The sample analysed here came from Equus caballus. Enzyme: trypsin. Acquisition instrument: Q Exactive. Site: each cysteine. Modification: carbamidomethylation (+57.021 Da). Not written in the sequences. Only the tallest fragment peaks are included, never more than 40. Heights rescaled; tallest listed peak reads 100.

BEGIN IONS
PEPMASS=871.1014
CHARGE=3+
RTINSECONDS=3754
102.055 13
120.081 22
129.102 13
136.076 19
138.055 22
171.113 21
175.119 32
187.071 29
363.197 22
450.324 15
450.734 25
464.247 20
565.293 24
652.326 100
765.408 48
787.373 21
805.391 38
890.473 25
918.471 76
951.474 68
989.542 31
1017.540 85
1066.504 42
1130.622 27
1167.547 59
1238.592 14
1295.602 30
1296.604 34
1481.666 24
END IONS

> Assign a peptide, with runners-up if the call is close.
DRMTISTLVLGEGATDGEISTTSTR (near certain)

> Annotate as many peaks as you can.
- E immonium, 102.055
- int LG, 171.113
- y1, 175.119
- int GE, 187.071
- y3, 363.197
- b8-H2O++, 450.734
- y4, 464.247
- y5, 565.293
- y6, 652.326
- y7, 765.408
- b7-H2O, 787.373
- b7, 805.391
- a8, 890.473
- b8, 918.471
- y9, 951.474
- a9, 989.542
- b9, 1017.540
- y10, 1066.504
- b10, 1130.622
- y11, 1167.547
- y12, 1238.592
- y13, 1295.602
- y13 M+1, 1296.604
- y15, 1481.666

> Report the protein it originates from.
Protein AMBP (AMBP, A0A5F5PEG5), residues 61 to 85.

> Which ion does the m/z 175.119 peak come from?
m/z 175.119 is identified as y1, representing the last residue (R), charge 1+.

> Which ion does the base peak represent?
m/z 652.326 corresponds to y6, i.e. the last 6 residues (STTSTR), charge 1+.

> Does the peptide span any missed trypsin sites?
1 (after R2).